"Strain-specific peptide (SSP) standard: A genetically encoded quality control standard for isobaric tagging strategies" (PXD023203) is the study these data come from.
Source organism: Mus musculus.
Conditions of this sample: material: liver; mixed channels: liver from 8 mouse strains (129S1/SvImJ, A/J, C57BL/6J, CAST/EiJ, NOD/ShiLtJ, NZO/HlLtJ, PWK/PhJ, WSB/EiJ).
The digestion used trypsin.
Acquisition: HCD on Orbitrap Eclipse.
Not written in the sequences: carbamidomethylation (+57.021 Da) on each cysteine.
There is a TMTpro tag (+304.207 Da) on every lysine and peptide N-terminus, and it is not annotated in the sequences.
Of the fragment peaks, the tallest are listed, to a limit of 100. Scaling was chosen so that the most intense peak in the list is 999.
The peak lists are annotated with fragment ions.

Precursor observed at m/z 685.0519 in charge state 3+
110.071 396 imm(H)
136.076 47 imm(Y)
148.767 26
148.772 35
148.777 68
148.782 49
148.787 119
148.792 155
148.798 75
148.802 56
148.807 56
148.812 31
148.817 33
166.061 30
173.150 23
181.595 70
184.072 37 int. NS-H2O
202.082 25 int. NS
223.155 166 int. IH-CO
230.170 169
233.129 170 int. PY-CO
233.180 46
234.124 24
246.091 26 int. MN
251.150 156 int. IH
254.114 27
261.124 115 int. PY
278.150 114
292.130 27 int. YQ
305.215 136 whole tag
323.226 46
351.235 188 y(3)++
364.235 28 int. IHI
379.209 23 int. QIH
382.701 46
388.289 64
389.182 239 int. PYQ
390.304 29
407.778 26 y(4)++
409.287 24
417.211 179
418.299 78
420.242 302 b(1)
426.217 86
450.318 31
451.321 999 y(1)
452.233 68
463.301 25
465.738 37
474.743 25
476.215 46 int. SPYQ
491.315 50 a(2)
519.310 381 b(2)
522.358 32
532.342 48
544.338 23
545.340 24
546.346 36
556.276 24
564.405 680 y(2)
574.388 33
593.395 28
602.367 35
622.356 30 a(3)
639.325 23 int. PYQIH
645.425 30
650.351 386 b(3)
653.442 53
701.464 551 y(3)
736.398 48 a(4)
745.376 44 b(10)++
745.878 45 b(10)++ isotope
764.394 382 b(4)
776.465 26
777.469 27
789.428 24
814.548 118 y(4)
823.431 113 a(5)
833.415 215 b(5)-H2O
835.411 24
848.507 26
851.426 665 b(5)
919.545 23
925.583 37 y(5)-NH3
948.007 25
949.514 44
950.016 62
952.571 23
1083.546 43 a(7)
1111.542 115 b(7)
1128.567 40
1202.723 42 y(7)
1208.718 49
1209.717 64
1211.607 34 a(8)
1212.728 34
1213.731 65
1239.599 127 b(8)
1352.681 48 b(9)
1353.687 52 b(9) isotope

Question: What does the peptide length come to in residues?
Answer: 12 residues in total.

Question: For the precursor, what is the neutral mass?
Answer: Computed: 2052.134 Da. Method: (m/z − 1.00728) × 3.

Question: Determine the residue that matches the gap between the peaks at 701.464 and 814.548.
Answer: A difference of 113.084 is observed; it matches leucine or isoleucine (L/I), residue mass 113.084.

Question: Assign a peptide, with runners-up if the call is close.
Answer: DVMNSPYQIHIK - high, 99%

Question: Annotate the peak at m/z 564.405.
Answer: At m/z 564.405: y(2), corresponding to the last 2 residues (IK), charge 1+.

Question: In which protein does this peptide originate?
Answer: Bile acid-CoA:amino acid N-acyltransferase (Baat, Q91X34), residues 95 to 106.

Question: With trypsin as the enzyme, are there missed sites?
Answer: None.

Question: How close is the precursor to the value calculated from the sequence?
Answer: The expected m/z is 685.0514, making the error +0.8 ppm.